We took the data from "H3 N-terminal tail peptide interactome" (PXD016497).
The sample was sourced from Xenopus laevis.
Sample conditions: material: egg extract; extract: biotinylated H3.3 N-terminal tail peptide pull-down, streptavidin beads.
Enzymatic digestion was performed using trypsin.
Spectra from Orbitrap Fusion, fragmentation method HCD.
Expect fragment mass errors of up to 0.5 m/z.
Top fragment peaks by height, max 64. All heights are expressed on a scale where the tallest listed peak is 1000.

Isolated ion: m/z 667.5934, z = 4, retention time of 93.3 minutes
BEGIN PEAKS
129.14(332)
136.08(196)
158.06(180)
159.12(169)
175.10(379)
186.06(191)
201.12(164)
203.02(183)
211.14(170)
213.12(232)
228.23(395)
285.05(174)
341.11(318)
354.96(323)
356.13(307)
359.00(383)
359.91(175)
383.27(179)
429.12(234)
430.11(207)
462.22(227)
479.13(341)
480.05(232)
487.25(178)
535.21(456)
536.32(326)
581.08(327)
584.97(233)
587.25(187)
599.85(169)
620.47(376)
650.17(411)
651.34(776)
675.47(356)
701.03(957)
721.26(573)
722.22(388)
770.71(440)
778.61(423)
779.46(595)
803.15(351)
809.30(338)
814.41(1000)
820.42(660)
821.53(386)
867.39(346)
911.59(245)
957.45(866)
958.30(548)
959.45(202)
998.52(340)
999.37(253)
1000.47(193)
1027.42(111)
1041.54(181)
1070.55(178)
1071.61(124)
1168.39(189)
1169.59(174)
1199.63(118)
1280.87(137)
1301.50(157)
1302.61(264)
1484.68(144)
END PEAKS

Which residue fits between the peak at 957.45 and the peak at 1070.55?
Difference 113.10, in line with leucine or isoleucine (L/I) (residue mass 113.08).

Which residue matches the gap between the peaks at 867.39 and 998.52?
A difference of 131.13 is observed; it matches methionine (M), residue mass 131.04.

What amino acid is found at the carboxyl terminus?
Arginine (R).

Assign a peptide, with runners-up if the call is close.
1. VQAERPDAMLGVVCGALHVADVNFR - confident, 99%

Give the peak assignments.
y1-NH3: 158.06
y1: 175.10
b2-NH3: 211.14
b2: 228.23
b6²⁺: 341.11
y4: 535.21
b11²⁺: 584.97
y11²⁺: 599.85
y5: 650.17
y12²⁺: 651.34
y13²⁺: 701.03
y6: 721.26
y23³⁺: 814.41
y7: 820.42
y7 iso1: 821.53
b8: 867.39
y8: 957.45
y8 iso1: 958.30
b9: 998.52
b9 iso1: 999.37
y9: 1070.55
y9 iso1: 1071.61
b11: 1168.39
y12: 1301.50